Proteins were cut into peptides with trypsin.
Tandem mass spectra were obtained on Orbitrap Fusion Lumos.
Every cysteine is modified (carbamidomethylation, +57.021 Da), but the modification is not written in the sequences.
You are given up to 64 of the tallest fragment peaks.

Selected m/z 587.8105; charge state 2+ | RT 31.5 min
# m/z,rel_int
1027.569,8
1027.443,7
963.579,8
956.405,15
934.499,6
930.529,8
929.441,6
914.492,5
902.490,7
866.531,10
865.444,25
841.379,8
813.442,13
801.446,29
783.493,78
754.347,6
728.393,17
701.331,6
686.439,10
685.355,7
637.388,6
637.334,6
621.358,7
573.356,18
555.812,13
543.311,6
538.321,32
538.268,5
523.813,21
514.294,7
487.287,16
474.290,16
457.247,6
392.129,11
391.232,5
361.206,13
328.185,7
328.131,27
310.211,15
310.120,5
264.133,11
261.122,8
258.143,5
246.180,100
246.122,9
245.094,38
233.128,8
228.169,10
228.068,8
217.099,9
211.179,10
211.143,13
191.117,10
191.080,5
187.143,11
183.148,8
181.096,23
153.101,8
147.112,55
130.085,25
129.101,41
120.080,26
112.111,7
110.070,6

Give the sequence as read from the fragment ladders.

Charge 2+ and m/z 587.8105 put the neutral mass of the precursor at 1173.606 Da.

y series, reading in from the C-terminus, initial value water plus a proton (19.018):
y1 147.112: +128.094 = K
y2 246.180: +99.068 = V
y3 361.206: +115.026 = D
y4 474.290: +113.084 = L/I
y5 573.356: +99.066 = V
y6 686.439: +113.083 = L/I
y7 783.493: +97.054 = P
y8 930.529: +147.036 = M(+15.99)
Spacing between the final y ion and MH+: 244.08 = a gap, perhaps D + E, or M(+15.99) + P

Series: b; read from: N-terminus; start: a proton (1.007):
b2 245.094: +244.087 = a gap, perhaps D + E, or M(+15.99) + P
b3 392.129: +147.035 = M(+15.99)
b(n) 701.331: +309.202 = an open gap
b(n) 929.441: +228.110 = a gap, perhaps D + L/I, or E + V, or M + P
MH+ - H2O - last b ion: 227.16 = a gap, perhaps K + V

Sequence with mass gaps: <gap 244.087>M(ox)PLVLDVK. L = Leu or Ile.

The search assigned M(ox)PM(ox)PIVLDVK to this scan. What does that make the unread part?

- M(ox)P: calculated 244.088, observed 244.087
Total: 1173.614 Da calculated, 1173.606 Da from the precursor.

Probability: 99%
Marked peaks:
129.101,y1-H2O+
130.085,y1-NH3+
147.112,y1+
181.096,b2-CH4SO+
183.148,internal PI-CO
211.143,internal PI
217.099,a2+
228.169,y2-H2O+
245.094,b2+
246.180,y2+
310.211,internal PIV
328.131,b3-CH4SO+
328.185,internal VLD
361.206,y3+
392.129,b3+
457.247,internal M(ox)PIV
474.290,y4+
514.294,y9++
538.268,b5-CH4SO+
538.321,internal PIVLD
555.812,precursor-CH4SO++
573.356,y5+
637.334,b6-CH4SO+
637.388,internal PIVLDV
686.439,y6+
701.331,b6+
783.493,y7+
865.444,b8-CH4SO+
866.531,y8-CH4SO+
929.441,b8+
930.529,y8+
963.579,y9-CH4SO+